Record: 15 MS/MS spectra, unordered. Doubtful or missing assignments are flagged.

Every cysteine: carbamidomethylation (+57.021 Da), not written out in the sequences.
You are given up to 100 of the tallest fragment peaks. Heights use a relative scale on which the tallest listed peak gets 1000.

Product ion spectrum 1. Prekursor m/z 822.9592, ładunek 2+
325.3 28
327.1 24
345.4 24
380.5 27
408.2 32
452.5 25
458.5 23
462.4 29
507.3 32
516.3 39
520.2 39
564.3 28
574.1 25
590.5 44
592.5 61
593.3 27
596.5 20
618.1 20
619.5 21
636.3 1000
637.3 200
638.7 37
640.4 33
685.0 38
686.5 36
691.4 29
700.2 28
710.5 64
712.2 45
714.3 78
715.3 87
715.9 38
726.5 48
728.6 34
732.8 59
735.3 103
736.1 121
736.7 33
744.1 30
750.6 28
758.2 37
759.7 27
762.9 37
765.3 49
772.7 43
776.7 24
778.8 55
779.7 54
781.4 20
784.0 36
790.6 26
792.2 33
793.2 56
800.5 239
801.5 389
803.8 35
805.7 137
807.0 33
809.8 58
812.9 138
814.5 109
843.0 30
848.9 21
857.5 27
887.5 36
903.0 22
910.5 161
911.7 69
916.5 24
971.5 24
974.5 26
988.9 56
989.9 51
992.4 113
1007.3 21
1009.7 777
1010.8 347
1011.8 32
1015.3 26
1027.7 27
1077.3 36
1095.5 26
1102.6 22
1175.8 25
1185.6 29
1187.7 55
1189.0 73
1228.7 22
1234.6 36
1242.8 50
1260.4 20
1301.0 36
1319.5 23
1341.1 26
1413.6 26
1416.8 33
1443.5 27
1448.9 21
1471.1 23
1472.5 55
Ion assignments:
345.4 y3 +LGR
910.5 y9
1009.7 y10 +V
636.3 b6
735.3 b7 +V
1187.7 b12
640.4 y6-NH3
1228.7 y12-NH3
971.5 b10-NH3
637.3 b6 iso1
911.7 y9 iso1
1010.8 y10 iso1
Possible peptides:
* TGQIVDVPVGQALLGR + a sodium ion in place of a proton (+21.982 Da) (site open) (90%)

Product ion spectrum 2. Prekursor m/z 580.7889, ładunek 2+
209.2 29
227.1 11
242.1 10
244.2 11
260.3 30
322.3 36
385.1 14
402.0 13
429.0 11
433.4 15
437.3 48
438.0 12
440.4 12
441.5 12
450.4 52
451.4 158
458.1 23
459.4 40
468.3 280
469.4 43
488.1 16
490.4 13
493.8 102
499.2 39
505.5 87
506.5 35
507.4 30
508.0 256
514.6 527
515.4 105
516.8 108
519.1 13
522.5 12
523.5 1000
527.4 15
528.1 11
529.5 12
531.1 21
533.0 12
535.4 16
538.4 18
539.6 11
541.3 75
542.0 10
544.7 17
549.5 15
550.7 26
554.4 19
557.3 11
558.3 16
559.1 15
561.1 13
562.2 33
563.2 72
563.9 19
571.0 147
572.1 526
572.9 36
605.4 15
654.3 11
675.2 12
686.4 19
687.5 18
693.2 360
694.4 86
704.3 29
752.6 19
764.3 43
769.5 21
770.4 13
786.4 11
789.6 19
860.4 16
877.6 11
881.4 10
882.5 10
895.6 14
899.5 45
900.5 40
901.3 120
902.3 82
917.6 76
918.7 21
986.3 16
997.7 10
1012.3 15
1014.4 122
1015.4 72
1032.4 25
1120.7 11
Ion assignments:
260.3 y2 +LK
468.3 y4 +AH
704.3 y6 +VD(na)
917.6 y9 +GGV
459.4 y9^2
523.5 y10^2 +Q
693.2 b7
764.3 b8 +A
901.3 b9 +H
1014.4 b10 +L
508.0 b10^2
899.5 y9-H2O
451.4 b9^2 or y4-NH3
572.1 precursor-H2O^2
469.4 y4 iso1
694.4 b7 iso1
902.3 b9 iso1
918.7 y9 iso1
1015.4 b10 iso1
Possible peptides:
* DQGGVVDAHLK, carrying a sodium ion in place of a proton (+21.982 Da) at an undetermined site (90%)

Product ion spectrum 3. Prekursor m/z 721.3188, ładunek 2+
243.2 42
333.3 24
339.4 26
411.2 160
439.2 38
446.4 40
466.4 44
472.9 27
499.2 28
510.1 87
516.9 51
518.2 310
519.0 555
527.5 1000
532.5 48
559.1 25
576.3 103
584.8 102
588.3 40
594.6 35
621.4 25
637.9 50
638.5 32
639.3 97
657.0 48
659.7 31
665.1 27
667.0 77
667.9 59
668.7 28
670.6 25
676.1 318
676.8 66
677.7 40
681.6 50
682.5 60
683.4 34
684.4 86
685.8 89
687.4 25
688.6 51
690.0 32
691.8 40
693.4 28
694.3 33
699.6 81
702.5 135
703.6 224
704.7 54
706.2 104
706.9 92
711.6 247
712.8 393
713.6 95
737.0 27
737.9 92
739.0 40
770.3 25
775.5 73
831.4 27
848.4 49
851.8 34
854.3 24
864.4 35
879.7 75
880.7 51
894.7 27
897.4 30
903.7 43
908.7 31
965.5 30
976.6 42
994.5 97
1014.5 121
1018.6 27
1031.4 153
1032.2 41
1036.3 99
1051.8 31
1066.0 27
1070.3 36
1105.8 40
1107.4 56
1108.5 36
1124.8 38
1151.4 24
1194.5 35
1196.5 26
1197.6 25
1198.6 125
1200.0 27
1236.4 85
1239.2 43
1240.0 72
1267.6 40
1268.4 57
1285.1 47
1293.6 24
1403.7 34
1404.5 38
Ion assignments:
676.1 y6
1031.4 y9 +QQV
584.8 y10^2 +D(na)
411.2 b3 +SWD(na)
965.5 b8
1036.3 b9 +A
1196.5 b10 +C
1267.6 b11 +A
1014.5 y9-NH3
639.3 a5
Possible peptides:
* SWDQQVQAACAR plus a sodium ion in place of a proton (+21.982 Da), site not determined (90%)

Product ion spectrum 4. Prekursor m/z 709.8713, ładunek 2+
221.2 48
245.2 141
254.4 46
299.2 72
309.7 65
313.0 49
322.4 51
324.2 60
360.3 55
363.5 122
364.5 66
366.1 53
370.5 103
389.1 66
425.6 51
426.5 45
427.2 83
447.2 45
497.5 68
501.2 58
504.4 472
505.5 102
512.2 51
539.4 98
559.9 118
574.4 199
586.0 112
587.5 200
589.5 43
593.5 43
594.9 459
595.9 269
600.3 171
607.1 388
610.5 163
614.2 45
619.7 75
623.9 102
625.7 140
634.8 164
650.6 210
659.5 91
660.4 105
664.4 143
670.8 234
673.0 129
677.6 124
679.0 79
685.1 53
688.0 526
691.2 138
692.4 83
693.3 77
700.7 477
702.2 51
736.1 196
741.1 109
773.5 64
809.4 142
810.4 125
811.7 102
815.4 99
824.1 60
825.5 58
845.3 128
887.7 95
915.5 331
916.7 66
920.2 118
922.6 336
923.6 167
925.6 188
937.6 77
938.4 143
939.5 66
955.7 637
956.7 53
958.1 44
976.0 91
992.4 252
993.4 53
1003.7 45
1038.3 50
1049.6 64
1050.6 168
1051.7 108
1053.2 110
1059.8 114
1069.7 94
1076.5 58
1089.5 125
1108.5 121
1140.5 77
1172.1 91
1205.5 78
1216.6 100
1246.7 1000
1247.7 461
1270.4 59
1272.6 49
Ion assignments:
504.4 y4
809.4 y7 +YAA
922.6 y8 +I
594.9 y10^2 +HE
659.5 y11^2 +Q(deam)
497.5 b4
610.5 b5 +I
773.5 b6 +Y
915.5 b8 +AA
1272.6 b11 +PFL
593.5 b5-NH3
700.7 precursor-H2O^2
505.5 y4 iso1
916.7 b8 iso1
923.6 y8 iso1
Possible peptides:
* TQ(deam)HEIYAAPFLK (98%)

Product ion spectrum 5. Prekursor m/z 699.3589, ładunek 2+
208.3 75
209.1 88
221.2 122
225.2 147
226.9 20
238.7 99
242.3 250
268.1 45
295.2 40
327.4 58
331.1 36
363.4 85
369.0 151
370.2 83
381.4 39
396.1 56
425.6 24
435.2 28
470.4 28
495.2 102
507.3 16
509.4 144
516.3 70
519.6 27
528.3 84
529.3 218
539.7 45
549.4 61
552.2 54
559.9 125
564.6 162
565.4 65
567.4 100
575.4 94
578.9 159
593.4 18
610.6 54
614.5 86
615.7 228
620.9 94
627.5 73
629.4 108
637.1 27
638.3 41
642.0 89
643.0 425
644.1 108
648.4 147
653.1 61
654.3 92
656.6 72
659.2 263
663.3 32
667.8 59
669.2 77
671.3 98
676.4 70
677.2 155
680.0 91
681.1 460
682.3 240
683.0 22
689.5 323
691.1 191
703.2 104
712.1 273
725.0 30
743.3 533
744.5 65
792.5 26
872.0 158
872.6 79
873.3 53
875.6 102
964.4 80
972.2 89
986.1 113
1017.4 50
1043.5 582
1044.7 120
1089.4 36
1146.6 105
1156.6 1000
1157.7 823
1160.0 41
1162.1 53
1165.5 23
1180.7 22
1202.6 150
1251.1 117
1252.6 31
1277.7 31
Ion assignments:
381.4 y3 +YAK
528.3 y4 +F
743.3 y6 +SQ
872.6 y7 +Q(deam)
1043.5 y9 +GN
1156.6 y10 +L
578.9 y10^2
643.0 y11^2 +Q
242.3 b2 +LQ
1017.4 b9
1180.7 b10 +Y
225.2 b2-NH3
509.4 b5-NH3
327.4 a3
1044.7 y9 iso1
1157.7 y10 iso1
Possible peptides:
* LQLGNQ(deam)SQFYAK (80%)
* LQLGN(deam)QSQFYAK (5%)
The fragments leave the site open.

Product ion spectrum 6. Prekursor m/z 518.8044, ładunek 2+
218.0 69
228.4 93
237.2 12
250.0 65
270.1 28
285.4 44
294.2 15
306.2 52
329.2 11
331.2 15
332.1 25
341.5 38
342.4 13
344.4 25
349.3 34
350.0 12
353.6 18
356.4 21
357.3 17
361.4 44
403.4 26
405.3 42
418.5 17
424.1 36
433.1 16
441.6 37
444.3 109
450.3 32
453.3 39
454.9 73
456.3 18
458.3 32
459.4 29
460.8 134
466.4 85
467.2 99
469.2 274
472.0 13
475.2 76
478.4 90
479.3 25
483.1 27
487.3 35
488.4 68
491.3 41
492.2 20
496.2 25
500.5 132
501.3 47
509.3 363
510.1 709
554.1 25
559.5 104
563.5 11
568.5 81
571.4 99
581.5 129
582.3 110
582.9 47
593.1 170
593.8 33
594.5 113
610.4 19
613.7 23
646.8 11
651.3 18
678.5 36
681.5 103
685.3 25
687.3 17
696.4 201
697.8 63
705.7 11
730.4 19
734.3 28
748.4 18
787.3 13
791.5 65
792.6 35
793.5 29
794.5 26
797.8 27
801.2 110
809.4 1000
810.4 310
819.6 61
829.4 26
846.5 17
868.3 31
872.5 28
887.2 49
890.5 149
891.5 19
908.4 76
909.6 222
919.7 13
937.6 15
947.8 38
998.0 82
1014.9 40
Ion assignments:
444.3 y4
559.5 y5 +D
696.4 y6 +D(na)
809.4 y7 +I
469.2 y8^2 +K
228.4 b2 +VK
478.4 b4 +ID(na)
593.1 b5 +D
819.6 b7 +LI
890.5 b8 +A
872.5 b8-H2O
510.1 precursor-H2O^2
479.3 b4 iso1
810.4 y7 iso1
891.5 b8 iso1
Possible peptides:
* VKIDDLIAK with a sodium ion in place of a proton (+21.982 Da); the site is not settled (90%)

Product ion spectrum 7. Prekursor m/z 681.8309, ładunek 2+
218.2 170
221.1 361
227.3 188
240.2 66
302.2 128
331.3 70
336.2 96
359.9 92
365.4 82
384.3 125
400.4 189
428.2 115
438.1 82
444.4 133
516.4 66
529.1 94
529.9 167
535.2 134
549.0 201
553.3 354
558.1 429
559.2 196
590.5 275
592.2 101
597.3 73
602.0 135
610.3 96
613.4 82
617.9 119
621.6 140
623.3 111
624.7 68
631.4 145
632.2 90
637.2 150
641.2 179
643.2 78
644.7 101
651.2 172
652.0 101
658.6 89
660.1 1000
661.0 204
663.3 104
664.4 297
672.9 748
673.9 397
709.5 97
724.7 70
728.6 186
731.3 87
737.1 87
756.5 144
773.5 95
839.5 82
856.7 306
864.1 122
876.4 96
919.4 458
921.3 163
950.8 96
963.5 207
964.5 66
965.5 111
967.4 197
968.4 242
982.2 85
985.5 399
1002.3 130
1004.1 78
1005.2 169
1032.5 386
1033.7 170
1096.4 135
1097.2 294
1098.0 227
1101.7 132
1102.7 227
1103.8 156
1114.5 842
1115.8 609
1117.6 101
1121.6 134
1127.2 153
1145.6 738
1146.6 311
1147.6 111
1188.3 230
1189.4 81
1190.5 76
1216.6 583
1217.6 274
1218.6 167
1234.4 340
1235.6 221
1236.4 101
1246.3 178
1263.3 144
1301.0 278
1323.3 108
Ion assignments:
218.2 y2 +AK
331.3 y3 +I
444.4 y4 +I
963.5 y8
1114.5 y9 +E(na)
558.1 y9^2
631.4 y10^2 +F
529.1 b4
919.4 b7 +FNE
1032.5 b8 +I
1145.6 b9 +I
1216.6 b10 +A
221.1 a2
672.9 precursor-H2O^2
964.5 y8 iso1
1033.7 b8 iso1
1146.6 b9 iso1
1217.6 b10 iso1
Possible peptides:
* TFEEFNEIIAK + a sodium ion in place of a proton (+21.982 Da) (site open) (90%)

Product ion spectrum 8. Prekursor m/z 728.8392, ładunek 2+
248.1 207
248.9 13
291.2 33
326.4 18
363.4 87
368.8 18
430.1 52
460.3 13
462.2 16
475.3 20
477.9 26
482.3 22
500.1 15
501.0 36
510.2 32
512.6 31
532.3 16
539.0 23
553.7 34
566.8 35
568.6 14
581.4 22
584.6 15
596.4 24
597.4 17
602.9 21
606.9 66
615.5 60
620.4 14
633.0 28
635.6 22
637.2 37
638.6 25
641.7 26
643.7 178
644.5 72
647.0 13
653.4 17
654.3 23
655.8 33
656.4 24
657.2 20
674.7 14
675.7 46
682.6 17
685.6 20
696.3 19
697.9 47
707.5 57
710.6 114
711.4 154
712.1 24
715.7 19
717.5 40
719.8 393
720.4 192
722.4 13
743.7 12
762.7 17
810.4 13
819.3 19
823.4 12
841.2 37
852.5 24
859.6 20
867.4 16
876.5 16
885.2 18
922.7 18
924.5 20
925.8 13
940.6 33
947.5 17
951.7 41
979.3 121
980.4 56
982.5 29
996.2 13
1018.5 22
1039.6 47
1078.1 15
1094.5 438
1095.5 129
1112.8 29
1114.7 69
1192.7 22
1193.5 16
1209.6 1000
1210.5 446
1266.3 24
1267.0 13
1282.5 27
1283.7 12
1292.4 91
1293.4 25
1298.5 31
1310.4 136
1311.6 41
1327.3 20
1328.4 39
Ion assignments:
248.1 y2 +TK
363.4 y3 +D
1018.5 y9
566.8 y10^2 +N
615.5 y11^2 +P
643.7 y12^2 +G
1094.5 b11
1209.6 b12 +D
1310.4 b13 +T
940.6 b10-NH3
1192.7 b12-NH3
1292.4 b13-H2O
719.8 precursor-H2O^2
1095.5 b11 iso1
1193.5 b12-NH3 iso1
1210.5 b12 iso1
1293.4 b13-H2O iso1
Possible peptides:
* GLGPNAANYVDDTK, carrying a sodium ion in place of a proton (+21.982 Da) at an undetermined site (90%)

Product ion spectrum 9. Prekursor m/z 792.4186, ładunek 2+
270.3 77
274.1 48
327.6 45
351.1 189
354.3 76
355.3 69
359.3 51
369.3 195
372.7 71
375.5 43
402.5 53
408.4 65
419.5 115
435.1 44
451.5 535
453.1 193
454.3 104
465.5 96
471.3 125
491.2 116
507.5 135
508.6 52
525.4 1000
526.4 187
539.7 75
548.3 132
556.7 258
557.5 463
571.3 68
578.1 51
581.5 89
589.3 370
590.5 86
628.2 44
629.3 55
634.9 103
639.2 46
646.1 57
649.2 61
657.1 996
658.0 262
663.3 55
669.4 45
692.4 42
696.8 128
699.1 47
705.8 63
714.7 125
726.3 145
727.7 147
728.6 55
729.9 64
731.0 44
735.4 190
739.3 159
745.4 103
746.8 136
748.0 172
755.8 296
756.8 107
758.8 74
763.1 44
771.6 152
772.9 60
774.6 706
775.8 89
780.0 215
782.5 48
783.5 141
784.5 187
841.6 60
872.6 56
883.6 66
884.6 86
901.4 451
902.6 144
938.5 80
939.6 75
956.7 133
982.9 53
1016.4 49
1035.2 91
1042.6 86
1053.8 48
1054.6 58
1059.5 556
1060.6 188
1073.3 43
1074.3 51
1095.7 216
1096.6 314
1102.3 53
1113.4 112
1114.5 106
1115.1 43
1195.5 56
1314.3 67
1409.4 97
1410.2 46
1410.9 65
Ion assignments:
525.4 y4
639.2 y5 +N
901.4 y7 +YV
451.5 y7^2
1016.4 y8 +N(deam)
1113.4 y9 +P
557.5 y9^2
657.1 y11^2 +TV
471.3 b5
1059.5 b10
1096.6 y9-NH3
1195.5 y10-NH3
354.3 b4-H2O
453.1 b5-H2O
1042.6 b10-NH3
783.5 precursor-H2O^2
526.4 y4 iso1
902.6 y7 iso1
1060.6 b10 iso1
Possible peptides:
* GVNTVPN(deam)YVNPPRR (85%)
* GVNTVPNYVN(deam)PPRR (15%)
The fragments leave the site open.

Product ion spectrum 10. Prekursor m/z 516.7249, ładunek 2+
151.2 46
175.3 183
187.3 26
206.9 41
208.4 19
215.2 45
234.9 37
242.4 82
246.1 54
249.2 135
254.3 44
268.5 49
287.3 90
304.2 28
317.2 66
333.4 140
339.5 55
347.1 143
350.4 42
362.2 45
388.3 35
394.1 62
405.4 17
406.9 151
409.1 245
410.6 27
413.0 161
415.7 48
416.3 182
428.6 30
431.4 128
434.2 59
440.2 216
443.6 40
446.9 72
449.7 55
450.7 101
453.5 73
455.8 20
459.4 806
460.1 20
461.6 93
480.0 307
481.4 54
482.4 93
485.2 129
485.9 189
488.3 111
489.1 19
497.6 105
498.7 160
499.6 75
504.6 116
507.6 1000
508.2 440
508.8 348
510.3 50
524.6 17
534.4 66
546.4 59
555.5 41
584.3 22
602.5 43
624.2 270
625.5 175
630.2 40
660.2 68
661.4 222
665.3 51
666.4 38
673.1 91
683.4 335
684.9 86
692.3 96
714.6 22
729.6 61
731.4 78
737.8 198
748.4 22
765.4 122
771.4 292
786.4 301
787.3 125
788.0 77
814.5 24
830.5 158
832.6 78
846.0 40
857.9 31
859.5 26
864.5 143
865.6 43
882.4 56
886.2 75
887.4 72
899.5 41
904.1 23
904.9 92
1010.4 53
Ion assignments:
246.1 y2 +VK
409.1 y3 +Y
683.4 y5 +HD(na)
830.5 y6 +F
459.4 y7^2 +S
624.2 b5
665.3 y5-H2O
899.5 y7-H2O
507.6 precursor-H2O^2
Possible peptides:
* DSFHDYVK + a sodium ion in place of a proton (+21.982 Da) (site open) (90%)

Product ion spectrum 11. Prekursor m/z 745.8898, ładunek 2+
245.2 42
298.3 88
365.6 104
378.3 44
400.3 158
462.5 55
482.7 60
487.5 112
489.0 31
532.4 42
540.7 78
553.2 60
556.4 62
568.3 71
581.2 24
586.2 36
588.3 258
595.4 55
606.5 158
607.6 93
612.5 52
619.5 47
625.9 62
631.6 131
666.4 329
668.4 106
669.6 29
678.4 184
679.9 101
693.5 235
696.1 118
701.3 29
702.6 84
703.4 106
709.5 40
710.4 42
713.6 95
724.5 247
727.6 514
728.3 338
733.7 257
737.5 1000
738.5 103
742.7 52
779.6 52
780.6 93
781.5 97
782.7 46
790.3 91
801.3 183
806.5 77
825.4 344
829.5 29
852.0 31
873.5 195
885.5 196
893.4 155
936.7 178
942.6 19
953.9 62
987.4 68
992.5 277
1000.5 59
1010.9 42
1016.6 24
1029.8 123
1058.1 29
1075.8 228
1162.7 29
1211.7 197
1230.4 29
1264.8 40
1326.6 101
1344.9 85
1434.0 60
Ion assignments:
462.5 y4
606.5 y6 +GS
693.5 y7 +S
893.4 y9 +Q(deam)A
992.5 y10 +V
1162.7 y12 +AV
400.3 b4
727.6 b7 +VVQ(deam)
885.5 b9 +AS
942.6 b10 +G
1029.8 b11 +S
1344.9 b14 +SLD
245.2 y2-NH3
532.4 y5-NH3
588.3 y6-H2O
709.5 b7-H2O
710.4 b7-NH3
780.6 b8-H2O
781.5 b8-NH3
1211.7 b13-H2O
1326.6 b14-H2O
782.7 b8-NH3 iso1
Possible peptides:
* NLTAVVQ(deam)ASGSSLDK (99%)

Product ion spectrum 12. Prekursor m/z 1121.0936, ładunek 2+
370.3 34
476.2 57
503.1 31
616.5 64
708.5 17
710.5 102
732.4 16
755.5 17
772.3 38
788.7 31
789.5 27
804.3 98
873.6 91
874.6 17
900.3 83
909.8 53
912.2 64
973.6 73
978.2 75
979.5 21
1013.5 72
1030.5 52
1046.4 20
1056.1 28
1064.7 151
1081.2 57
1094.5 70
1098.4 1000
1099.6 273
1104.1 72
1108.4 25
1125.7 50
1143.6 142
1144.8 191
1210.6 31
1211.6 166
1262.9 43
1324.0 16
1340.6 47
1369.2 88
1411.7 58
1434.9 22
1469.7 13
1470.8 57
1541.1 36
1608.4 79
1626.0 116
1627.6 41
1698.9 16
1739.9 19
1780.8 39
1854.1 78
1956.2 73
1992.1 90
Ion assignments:
503.1 y5
616.5 y6 +I
873.6 y9 +SGL
1098.4 y11 +PQ
1211.6 y12 +L
1698.9 y17
900.3 y18^2 +T
1064.7 y21^2 +ITN
772.3 b8
1030.5 b10 +EE
1143.6 b11 +L
1626.0 b16
1854.1 b18 +IN(deam)
370.3 y4-H2O
755.5 b8-NH3
1013.5 b10-NH3
1125.7 b11-H2O
1992.1 b20-H2O
874.6 y9 iso1
1099.6 y11 iso1
Possible peptides:
* LITNTASAEELPQSGLIN(deam)GVGR (95%)

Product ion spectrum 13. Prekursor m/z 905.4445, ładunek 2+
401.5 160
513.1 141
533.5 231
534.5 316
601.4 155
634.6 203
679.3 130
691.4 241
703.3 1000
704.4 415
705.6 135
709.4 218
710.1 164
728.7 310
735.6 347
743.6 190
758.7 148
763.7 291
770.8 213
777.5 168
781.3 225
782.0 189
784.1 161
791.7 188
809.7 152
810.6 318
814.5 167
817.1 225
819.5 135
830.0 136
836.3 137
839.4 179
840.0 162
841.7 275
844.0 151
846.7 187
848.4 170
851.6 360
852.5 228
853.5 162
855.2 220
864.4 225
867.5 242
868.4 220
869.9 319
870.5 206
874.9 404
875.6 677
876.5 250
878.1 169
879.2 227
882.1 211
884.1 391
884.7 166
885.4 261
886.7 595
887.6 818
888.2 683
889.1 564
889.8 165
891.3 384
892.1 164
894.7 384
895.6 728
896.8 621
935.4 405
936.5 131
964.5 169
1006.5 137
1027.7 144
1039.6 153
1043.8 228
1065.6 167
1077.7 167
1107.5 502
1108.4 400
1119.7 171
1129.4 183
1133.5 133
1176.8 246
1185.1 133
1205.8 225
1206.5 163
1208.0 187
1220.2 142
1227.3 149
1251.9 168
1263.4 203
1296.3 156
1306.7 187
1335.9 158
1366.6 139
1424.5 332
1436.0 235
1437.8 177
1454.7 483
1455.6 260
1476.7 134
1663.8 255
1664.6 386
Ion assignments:
848.4 y8
935.4 y9 +S
1107.5 y11 +GD
679.3 y13^2 +LD(na)
1454.7 y14 +P
703.3 b7
1663.8 b17
704.4 b7 iso1
936.5 y9 iso1
1108.4 y11 iso1
1455.6 y14 iso1
Possible peptides:
* GLNAPLDGDSTLSATLDK + a sodium ion in place of a proton (+21.982 Da) (site open) (90%)

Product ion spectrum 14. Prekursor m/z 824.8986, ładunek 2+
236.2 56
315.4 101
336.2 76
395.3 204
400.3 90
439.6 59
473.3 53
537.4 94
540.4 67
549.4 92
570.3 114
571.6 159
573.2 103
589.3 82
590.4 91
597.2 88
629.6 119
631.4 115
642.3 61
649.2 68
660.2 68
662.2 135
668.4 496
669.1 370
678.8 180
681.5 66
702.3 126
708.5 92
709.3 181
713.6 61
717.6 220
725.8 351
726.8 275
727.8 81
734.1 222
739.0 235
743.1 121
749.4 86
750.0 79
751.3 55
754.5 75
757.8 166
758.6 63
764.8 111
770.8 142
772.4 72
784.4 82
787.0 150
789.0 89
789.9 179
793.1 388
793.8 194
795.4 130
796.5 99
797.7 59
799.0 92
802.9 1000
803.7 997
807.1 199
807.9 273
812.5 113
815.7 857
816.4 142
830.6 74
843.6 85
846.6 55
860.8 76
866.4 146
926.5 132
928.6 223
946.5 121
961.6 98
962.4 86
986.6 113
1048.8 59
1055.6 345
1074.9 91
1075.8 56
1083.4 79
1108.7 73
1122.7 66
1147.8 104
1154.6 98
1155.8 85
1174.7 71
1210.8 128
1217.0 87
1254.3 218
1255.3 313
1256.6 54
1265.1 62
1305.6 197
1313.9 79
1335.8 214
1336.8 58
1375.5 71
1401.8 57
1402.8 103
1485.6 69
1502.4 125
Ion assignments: -
Possible peptides: unknown

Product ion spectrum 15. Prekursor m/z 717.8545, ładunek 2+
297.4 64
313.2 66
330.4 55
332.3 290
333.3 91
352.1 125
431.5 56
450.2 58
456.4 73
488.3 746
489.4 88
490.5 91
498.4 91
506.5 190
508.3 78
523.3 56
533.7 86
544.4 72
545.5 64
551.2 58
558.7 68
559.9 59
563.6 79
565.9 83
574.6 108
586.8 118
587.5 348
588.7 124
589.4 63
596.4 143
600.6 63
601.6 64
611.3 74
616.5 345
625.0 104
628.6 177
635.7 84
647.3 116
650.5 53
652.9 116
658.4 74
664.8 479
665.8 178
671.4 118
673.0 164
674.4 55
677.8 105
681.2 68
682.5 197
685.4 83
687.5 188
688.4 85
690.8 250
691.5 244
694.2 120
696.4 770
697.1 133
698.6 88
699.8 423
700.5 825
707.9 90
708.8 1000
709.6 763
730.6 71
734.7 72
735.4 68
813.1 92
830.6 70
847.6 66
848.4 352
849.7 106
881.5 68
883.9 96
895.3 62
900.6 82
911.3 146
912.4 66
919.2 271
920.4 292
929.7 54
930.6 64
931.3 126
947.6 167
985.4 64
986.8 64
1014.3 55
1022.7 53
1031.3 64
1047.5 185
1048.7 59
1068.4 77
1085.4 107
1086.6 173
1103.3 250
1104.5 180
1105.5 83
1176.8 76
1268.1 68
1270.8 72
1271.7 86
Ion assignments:
332.3 y3 +NAK
488.3 y5 +GV
587.5 y6 +V
1047.5 y10
596.4 y12^2 +SG
625.0 y13^2 +G
682.5 y14^2 +N(deam)
947.6 b10
1103.3 b12 +GV
313.2 b4-H2O
1085.4 b12-H2O
848.4 y8 or b9
1086.6 b12-NH3 or y11-H2O
708.8 precursor-H2O^2
489.4 y5 iso1
588.7 y6 iso1
1048.7 y10 iso1
Possible peptides:
* AN(deam)GSGQANFVGVNAK (95%)

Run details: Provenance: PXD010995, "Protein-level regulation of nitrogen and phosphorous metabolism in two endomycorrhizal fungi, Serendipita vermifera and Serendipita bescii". The sample is from Serendipita vermifera MAFF 305830. Fungal material lysed in SDS buffer, proteins TCA-precipitated, denatured, reduced and trypsin-digested; peptides analysed by two-dimensional LC-MS/MS on an LTQ Orbitrap. Proteins were proteolysed with trypsin. Fragment tolerance: 0.5 m/z.